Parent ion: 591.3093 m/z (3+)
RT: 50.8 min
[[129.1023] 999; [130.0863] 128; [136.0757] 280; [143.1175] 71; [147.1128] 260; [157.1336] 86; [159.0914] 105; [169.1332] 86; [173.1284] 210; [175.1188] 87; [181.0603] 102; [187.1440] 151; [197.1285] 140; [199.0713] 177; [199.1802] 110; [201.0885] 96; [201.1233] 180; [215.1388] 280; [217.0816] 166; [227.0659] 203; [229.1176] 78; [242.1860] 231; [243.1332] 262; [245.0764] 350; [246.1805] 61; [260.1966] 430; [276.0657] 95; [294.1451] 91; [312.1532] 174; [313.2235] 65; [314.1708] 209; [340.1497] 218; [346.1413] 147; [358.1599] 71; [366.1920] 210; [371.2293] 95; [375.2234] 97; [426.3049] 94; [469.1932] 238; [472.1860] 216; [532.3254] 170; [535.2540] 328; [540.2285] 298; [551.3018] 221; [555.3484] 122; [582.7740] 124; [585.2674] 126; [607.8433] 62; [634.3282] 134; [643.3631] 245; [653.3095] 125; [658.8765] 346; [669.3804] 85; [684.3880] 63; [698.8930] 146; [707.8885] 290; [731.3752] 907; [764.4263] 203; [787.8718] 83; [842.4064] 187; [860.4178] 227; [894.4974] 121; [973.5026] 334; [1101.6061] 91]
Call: EDLEALKIEPVC(cam)N(deam)LK
Conf.: very strong, 99%
Modified residues: carbamidomethylation on C12 and deamidation on N13; Elemental formula: C77H130N18O27S; Calculated mass: 1770.9074 Da; Explained intensity: 76%; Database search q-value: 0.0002; Protein's organism: Psylliodes chrysocephalus; Observed mass: 1770.906 Da
Labelled peaks: 147.11 (y1), 260.20 (y2), 375.22 (y3), 535.25 (y4), 634.33 (y5), 731.38 (y6), 366.19 (y6++), 860.42 (y7), 973.50 (y8), 1101.61 (y9), 551.30 (y9++), 607.84 (y10++), 643.36 (y11++), 707.89 (y12++), 764.43 (y13++), 245.08 (b2), 358.16 (b3), 129.10 (y1-H2O), 130.09 (y1-NH3), 242.19 (y2-H2O), 842.41 (y7-H2O), 227.07 (b2-H2O), 340.15 (b3-H2O), 469.19 (b4-H2O), 540.23 (b5-H2O), 653.31 (b6-H2O), 894.50 (b8-H2O), 217.08 (a2), 169.13 (int PV-CO), 197.13 (int PV), 201.09 (int EA), 201.12 (int DL-CO), 215.14 (int LE-CO), 229.12 (int DL), 243.13 (int LE), 276.07 (int C(cam)N(deam)), 313.22 (int ALK), 314.17 (int LEA), 371.23 (int KIE), 426.30 (int ALKI), 472.19 (int PVC(cam)N(deam)), 585.27 (int PVC(cam)N(deam)L)

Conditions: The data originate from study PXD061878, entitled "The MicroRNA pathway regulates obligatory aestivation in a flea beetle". The biological source of the sample is Psylliodes chrysocephalus. Sample conditions: material: whole body, adult females (pool of 4). Digestion was done with trypsin. MS instrument: Q Exactive | fragmentation: HCD.